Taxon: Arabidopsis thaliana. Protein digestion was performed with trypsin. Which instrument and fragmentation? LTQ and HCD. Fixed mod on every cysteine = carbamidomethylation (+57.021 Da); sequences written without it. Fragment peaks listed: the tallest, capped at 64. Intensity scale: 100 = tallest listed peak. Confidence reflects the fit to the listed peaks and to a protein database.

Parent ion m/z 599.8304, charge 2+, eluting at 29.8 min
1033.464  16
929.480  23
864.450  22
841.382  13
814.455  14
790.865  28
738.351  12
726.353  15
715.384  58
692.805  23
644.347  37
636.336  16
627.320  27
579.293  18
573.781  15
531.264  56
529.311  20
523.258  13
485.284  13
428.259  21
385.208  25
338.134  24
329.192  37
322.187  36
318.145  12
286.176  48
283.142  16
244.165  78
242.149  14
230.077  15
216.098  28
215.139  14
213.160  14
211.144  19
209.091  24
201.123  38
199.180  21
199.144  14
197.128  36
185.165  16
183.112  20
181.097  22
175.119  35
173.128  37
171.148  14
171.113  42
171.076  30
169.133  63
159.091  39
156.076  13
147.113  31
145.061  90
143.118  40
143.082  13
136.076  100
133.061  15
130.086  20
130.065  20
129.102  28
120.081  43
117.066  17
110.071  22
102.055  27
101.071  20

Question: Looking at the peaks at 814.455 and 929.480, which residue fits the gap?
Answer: The residue mass of aspartate (D) is 115.027, which matches the gap of 115.025.

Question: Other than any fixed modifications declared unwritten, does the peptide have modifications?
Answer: None to report.

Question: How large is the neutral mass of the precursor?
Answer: 1197.646 Da. Working: subtract the proton mass 1.00728 from the m/z, then multiply by 2.

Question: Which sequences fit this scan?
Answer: GLVDVAIGGNQR, 99%

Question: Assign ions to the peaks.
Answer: 175.119 y1, 531.264 y5, 644.347 y6, 715.384 y7, 814.455 y8, 929.480 y9, 171.113 b2, 385.208 b4, 627.320 y6-NH3, 143.118 a2, 242.149 internal AIG, 101.071 imm. Q

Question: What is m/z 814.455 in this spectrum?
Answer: The identity of the m/z 814.455 peak is y8: the last 8 residues (VAIGGNQR), charge 1+.